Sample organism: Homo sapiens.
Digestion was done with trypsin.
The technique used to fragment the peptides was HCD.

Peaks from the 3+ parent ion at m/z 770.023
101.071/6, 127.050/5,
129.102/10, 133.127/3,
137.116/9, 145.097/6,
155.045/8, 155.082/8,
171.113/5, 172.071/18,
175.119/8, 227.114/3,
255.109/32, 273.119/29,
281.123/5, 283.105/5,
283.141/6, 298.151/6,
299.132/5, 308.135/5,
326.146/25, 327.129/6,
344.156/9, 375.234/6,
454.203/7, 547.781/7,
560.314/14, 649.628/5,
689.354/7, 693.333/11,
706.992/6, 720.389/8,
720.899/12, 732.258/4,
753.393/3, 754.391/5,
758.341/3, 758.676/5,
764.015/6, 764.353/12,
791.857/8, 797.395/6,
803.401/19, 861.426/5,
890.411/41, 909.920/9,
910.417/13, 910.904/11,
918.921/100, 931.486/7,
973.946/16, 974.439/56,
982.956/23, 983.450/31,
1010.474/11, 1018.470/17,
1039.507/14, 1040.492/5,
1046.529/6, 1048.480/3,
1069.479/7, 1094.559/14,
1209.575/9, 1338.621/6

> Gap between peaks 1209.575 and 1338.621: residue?
That is a gap of 129.046, so it matches glutamate (E) (residue mass 129.043).

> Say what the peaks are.
y1 (175.12), y3 (375.23), y5 (560.31), y6 (689.35), y7 (803.40), y8 (931.49), y9 (1094.56), y9 2+ (547.78), y10 (1209.58), y11 (1338.62), y15 2+ (890.41), y16 2+ (918.92), y17 2+ (982.96), y18 2+ (1018.47), b2 (172.07), b3 (273.12), b4 (344.16), y16-H2O 2+ (909.92), y16-NH3 2+ (910.42), y17-H2O 2+ (973.95), y17-NH3 2+ (974.44), b2-NH3 (155.05), b3-H2O (255.11), b4-H2O (326.15), b4-NH3 (327.13), b5-H2O (454.20), p-H2O 3+ (764.02), p-NH3 3+ (764.35), internal GP (155.08), internal QGP (283.14), imm Q (101.07), y17 2+ isotope (983.45)

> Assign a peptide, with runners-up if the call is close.
1. GNTAQGPTNEEDYKNEGQLSR: 0.99

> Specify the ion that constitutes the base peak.
Assignment for m/z 918.921: y16 2+, i.e. the last 16 residues (GPTNEEDYKNEGQLSR), charge 2+.

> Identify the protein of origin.
Zinc finger protein 391 (ZNF391, Q9UJN7), residues 6 to 26.